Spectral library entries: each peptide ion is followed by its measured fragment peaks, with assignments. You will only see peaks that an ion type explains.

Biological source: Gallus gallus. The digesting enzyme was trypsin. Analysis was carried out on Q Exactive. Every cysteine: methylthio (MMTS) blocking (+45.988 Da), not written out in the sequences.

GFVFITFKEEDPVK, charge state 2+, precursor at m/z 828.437
120.081 69 imm. F
129.102 40 y1-H2O
130.086 22 y1-NH3
147.113 45 y1
177.102 35 a2
197.127 19 internal PV
205.098 77 b2
215.138 16 internal IT
219.149 12 internal FV-CO
247.144 12 internal FV
249.122 2 internal TF
304.165 100 b3
343.232 67 y3
362.206 6 internal FIT
423.241 10 a4
451.237 27 b4
458.260 13 y4
502.214 10 internal KEED
535.282 7 b9(2+)
546.783 8 y9(2+)
603.320 10 y10(2+)
665.369 5 b6
676.858 20 y11(2+)
716.349 18 y6
726.388 12 y12(2+)
844.436 23 y7
991.507 34 y8
1052.524 19 b9-NH3
1074.543 7 y9-H2O
1092.557 81 y9
1205.645 35 y10
1313.640 20 b11
1352.706 36 y11
ID confidence: almost certain, 99%

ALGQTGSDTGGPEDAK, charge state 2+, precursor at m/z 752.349
147.112 40 y1
157.132 90 a2
159.075 22 internal TG
185.125 74 b2
218.150 28 y2
230.115 11 internal QT
242.148 12 b3
287.134 18 internal GQT
333.177 16 y3
559.272 22 y5
616.295 23 y6
622.772 14 y13-H2O(2+)
673.317 40 y7
774.363 36 y8
889.387 24 y9
976.419 27 y10
1033.442 95 y11
1134.488 100 y12
1319.575 32 y14
ID confidence: almost certain, 99%

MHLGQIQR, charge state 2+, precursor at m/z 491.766
104.053 13 imm. M
110.072 60 imm. H
112.087 6 imm. R-NH3
158.092 12 y1-NH3
175.119 44 y1
241.109 19 a2
269.106 86 b2
286.151 7 y2-NH3
364.182 2 b3-H2O
382.191 16 b3
399.234 4 y3-NH3
416.261 24 y3
426.246 29 y7(2+)
527.296 6 y4-NH3
544.320 28 y4
584.316 4 y5-NH3
601.341 72 y5
697.395 4 y6-NH3
714.426 100 y6
851.485 13 y7
ID confidence: almost certain, 99%